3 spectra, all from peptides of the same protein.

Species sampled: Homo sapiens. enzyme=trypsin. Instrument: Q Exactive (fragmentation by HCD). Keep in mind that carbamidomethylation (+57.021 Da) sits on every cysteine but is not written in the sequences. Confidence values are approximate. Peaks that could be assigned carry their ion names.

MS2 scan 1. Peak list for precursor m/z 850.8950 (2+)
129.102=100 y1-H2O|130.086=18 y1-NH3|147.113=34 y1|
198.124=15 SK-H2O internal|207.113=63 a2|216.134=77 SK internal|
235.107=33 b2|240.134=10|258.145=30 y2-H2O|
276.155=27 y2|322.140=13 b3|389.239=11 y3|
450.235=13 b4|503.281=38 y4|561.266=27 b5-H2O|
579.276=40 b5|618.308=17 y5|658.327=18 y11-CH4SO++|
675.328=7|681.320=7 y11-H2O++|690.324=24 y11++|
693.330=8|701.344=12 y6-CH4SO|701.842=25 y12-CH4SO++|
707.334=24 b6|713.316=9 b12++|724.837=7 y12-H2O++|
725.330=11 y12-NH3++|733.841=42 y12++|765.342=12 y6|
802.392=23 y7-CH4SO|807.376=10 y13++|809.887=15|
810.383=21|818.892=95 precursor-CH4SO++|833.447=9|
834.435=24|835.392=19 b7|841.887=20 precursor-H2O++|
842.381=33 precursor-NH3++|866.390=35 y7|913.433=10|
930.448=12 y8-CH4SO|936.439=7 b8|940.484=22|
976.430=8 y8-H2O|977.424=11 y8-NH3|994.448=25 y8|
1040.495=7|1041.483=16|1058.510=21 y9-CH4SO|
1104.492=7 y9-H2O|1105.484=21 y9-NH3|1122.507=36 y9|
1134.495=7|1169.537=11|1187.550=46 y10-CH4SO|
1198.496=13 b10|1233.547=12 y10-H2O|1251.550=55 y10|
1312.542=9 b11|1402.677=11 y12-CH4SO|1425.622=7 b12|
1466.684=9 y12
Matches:
* SFSKEQQTM[+15.9949]DNLEK, 99%

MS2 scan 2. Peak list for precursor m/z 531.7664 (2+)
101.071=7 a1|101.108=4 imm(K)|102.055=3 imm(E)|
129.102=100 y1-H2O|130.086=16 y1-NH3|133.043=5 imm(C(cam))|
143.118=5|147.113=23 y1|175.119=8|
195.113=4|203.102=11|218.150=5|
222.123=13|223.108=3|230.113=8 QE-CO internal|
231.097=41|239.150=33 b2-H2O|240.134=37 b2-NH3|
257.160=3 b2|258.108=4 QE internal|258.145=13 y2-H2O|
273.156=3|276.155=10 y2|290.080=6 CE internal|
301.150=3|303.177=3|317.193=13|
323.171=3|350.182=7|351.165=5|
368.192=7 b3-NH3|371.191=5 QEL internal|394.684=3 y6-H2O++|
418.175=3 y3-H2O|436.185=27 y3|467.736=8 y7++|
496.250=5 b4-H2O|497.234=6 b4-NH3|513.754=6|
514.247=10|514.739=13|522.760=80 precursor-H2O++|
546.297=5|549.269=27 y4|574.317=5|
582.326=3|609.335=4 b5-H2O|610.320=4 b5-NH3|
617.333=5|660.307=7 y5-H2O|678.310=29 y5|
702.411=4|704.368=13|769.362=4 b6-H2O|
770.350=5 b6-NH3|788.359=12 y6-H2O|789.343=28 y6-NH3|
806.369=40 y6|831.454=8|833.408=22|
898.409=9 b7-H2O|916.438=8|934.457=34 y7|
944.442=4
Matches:
* QKQELCEK, 99%

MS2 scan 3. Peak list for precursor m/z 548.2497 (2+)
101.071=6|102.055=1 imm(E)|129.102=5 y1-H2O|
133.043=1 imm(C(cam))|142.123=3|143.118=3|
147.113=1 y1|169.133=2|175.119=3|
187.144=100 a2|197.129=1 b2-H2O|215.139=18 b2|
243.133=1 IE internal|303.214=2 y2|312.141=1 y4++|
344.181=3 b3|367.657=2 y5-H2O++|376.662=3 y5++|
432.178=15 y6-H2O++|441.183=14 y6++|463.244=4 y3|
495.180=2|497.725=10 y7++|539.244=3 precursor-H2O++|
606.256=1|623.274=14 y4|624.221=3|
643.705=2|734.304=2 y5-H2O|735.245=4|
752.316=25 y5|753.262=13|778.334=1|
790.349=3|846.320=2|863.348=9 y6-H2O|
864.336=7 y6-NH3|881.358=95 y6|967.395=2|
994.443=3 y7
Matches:
* TIEECCRK, 99%

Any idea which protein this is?
Tripartite motif-containing protein 55 (TRIM55, Q9BYV6).

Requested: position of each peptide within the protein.
SFSKEQQTMDNLEK (9-22), TIEECCRK (199-206), QKQELCEK (207-214).

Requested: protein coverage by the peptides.
30 of its 548 residues (5%).